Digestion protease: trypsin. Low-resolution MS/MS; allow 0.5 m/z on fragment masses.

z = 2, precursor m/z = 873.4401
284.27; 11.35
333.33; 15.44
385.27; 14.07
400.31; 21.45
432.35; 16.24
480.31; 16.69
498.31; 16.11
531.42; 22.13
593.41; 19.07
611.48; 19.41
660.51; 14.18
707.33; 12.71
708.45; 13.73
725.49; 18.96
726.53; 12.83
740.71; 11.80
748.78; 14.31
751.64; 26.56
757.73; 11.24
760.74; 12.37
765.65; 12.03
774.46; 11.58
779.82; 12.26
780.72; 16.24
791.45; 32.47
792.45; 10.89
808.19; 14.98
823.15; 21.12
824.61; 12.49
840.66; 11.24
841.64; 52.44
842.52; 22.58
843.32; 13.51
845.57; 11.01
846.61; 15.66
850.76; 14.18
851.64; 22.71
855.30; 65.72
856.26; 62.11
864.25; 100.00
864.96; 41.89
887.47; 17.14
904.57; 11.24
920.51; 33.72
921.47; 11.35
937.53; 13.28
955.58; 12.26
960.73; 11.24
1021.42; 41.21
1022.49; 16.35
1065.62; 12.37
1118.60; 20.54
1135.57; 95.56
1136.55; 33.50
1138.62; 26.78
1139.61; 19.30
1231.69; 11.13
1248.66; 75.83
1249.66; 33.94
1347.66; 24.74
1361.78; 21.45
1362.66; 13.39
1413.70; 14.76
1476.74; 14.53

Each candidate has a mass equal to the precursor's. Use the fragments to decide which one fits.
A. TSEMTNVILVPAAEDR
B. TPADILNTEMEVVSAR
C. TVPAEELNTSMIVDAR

Choose B, TPADILNTEMEVVSAR.

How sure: high, 99%
Matched peaks: {"864.25": "precursor-H2O++", "1135.57": "y10", "1248.66": "y11", "1021.42": "y9", "1249.66": "y11 iso1", "920.51": "y8", "1136.55": "y10 iso1", "791.45": "y7", "531.42": "y5", "1361.78": "y12", "823.15": "y15++", "1118.60": "y10-NH3", "611.48": "b6", "593.41": "b6-H2O", "725.49": "b7", "480.31": "b5-H2O", "1022.49": "y9 iso1", "432.35": "y4", "498.31": "b5", "333.33": "y3", "1413.70": "b13", "1476.74": "y13", "660.51": "y6", "385.27": "b4", "708.45": "b7-NH3", "1362.66": "y12 iso1", "937.53": "b9-H2O", "707.33": "b7-H2O", "955.58": "b9", "774.46": "y7-NH3 or y14++", "921.47": "y8 iso1", "792.45": "y7 iso1"}